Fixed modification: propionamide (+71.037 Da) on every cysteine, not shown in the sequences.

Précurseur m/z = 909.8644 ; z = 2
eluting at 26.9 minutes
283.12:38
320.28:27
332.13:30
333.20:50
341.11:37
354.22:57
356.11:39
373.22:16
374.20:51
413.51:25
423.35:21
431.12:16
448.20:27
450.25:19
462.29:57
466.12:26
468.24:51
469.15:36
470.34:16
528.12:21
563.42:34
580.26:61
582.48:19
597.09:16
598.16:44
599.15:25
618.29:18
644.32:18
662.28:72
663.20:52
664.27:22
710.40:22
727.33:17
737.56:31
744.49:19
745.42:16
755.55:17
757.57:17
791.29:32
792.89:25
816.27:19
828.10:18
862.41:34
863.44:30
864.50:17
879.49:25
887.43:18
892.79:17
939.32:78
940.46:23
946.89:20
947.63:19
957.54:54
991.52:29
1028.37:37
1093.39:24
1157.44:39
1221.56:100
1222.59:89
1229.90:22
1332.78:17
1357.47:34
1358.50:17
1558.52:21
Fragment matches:
333.20,y3
462.29,y4
662.28,y6
791.29,y7
862.41,y8
991.52,y9
1221.56,y11
354.22,b3
598.16,b5
727.33,b6
1028.37,b9
1157.44,b10
1357.47,b12
644.32,y6-18
580.26,b5-18
939.32,b8-18
940.46,b8-18 M+1
1222.59,y11 M+1
1358.50,b12 M+1
Putative IDs:
1. (pyro)-QNQDEETEAEAEEADK, firm, 99%
Mods: cyclisation to pyroglutamate on the N-terminus | Chemical formula: C71H107N19O37 | Monoisotopic mass: 1817.7075 Da | Share of listed intensity explained: 44% | Backbone bonds with an ion: 9 of 15 | Protein: IQ domain-containing protein F3 (Iqcf3, Q9D498) | Organism: Mus musculus | Neutral mass: 1817.714 Da | Order not fixed by the main ion series: Q1-Q3, D4-E5, A11-E12, A14-K16

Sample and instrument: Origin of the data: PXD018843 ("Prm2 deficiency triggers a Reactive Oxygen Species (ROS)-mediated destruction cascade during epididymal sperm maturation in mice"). Taxon: Mus musculus. Sperm lysed in RIPA with DTT; SDS-PAGE, lanes cut into 12 fractions, in-gel tryptic digestion; nanoAcquity LC on HSS-T3 C18 column coupled to LTQ Orbitrap Elite; label-free quantification. The digestion used trypsin. Spectra were acquired by CID fragmentation; the instrument was LTQ Orbitrap Elite. Expect fragment mass errors of up to 0.5 m/z.